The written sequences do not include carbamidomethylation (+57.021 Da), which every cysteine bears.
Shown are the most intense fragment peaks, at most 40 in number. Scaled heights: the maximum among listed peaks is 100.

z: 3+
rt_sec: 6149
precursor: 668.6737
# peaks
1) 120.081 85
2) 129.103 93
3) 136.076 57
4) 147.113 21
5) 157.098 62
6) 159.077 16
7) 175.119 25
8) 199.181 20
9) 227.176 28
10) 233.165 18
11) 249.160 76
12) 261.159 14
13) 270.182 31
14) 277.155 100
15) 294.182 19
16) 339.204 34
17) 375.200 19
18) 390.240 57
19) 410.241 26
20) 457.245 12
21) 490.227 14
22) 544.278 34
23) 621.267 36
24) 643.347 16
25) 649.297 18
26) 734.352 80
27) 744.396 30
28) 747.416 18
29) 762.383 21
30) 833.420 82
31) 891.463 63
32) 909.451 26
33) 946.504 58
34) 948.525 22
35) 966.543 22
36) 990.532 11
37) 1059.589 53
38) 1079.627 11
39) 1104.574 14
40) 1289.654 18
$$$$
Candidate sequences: {"(+43.01)-IISAASEGGANVFTVSYFK": "very high"}
Modifications: carbamylation on the N-terminus | Chemical formula: C91H138N22O29 | Share of listed intensity explained: 51% | Bonds covered: 12 of 18 | Source protein: Aspartate--tRNA ligase, cytoplasmic (DARS1, P14868) | Location: 223-241 | Protein's organism: Homo sapiens | Neutral mass: 2002.999 Da
Peak identities:
  120.081 imm F
  129.103 a1+
  136.076 imm Y
  147.113 y1+
  157.098 b1+
  159.077 int. SA
  270.182 b2+
  277.155 y2-NH3+
  294.182 y2+
  339.204 b3-H2O+
  410.241 b4-H2O+
  457.245 y3+
  544.278 y4+
  643.347 y5+
  744.396 y6+
  891.463 y7+
  990.532 y8+
  1104.574 y9+
  1289.654 y12+

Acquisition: The sample is from Homo sapiens. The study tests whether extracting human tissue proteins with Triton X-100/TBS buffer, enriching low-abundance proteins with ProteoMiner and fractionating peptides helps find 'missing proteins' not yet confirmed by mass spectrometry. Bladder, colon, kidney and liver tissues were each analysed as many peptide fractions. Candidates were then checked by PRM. Conditions of this sample: material: bladder tissue; method: LC-MS/MS, Q Exactive HF. Digestion protease: trypsin. Fragment ions were generated by HCD.